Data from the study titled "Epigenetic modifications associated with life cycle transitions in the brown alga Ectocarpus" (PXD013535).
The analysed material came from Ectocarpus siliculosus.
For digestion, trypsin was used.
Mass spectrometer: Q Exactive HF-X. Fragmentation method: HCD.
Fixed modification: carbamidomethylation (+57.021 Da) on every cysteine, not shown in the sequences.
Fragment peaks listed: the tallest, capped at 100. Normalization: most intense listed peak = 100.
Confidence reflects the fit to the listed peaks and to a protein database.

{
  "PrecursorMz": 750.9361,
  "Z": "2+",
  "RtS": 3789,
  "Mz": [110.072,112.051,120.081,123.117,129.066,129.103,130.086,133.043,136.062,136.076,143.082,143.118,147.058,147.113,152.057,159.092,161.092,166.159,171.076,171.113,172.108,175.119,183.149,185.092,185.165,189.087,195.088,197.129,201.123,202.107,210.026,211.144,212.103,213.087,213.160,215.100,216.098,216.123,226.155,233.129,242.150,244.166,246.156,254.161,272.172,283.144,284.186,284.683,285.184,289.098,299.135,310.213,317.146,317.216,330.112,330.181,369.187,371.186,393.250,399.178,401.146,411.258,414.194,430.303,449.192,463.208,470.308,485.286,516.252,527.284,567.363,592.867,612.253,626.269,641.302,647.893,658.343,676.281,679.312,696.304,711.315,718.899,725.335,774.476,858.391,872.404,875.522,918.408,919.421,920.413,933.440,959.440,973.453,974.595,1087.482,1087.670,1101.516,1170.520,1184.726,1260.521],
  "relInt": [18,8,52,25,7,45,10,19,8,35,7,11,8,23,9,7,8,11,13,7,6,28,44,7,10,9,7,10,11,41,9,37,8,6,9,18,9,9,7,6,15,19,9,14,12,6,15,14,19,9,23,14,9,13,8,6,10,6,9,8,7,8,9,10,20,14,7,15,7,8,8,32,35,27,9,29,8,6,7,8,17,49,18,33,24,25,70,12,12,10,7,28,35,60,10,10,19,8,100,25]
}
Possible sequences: {"TSQPIVTGTSVLGIK": "99%"}
Chemical formula: C66H117N17O22 | Theoretical neutral mass: 1499.8559 Da | Error: +1.2 ppm | Explained intensity: 31% | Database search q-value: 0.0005 | Protein: Proteasome subunit beta (Psb4, D8LRR1) | Protein's organism: Ectocarpus siliculosus
Matched peaks:
y(1)-H2O: 129.103
y(1)-NH3: 130.086
y(1): 147.113
a(2): 161.092
b(2)-H2O: 171.076
b(2): 189.087
b(3)-H2O: 299.135
internal-PIV: 310.213
b(3): 317.146
y(3): 317.216
internal-PIVT: 411.258
b(4): 414.194
y(4): 430.303
b(5): 527.284
y(12)++: 592.867
y(13)-H2O++: 647.893
y(8): 774.476
y(9): 875.522
y(10): 974.595
y(11): 1087.670
y(12): 1184.726